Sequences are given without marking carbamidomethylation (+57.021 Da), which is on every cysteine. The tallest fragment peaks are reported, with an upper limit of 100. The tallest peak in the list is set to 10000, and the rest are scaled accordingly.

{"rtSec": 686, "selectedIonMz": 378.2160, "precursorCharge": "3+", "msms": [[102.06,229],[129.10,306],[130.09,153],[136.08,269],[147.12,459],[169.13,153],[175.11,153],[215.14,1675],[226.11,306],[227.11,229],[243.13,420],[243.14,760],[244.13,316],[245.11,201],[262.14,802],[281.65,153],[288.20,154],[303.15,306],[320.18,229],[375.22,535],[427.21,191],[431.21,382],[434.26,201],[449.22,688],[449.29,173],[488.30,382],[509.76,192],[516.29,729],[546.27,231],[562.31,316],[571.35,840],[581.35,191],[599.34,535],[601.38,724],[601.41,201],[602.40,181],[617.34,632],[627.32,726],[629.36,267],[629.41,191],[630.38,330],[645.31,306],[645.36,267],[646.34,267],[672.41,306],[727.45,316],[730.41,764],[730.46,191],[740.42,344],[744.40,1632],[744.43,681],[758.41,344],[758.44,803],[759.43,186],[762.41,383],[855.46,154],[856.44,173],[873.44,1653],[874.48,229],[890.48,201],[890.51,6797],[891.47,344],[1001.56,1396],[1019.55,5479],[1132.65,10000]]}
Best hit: LEYRPVIDK
Confidence: secure
Other contenders: none found
Modifications: none | Elemental formula: C52H85N13O15 | Calculated mass: 1131.6288 Da | Matched intensity: 45% | Cleavages seen: 7 of 8 | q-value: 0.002 | Measured neutral mass: 1131.626 Da
Interpreted peaks:
- 147.12: y1
- 262.14: y2
- 375.22: y3
- 571.35: y5
- 727.45: y6
- 890.51: y7
- 1019.55: y8
- 243.13: b2
- 281.65: b4²⁺
- 758.41: b6
- 244.13: y2-H2O
- 245.11: y2-NH3
- 1001.56: y8-H2O
- 740.42: b6-H2O
- 215.14: a2
- 431.21: internal EYR-H2O
- 449.22: internal EYR
- 516.29: internal YRPV
- 546.27: internal EYRP

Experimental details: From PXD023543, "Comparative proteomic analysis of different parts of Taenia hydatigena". The material is from Taenia hydatigena. The proteins were cleaved with trypsin. Acquired on TripleTOF 5600.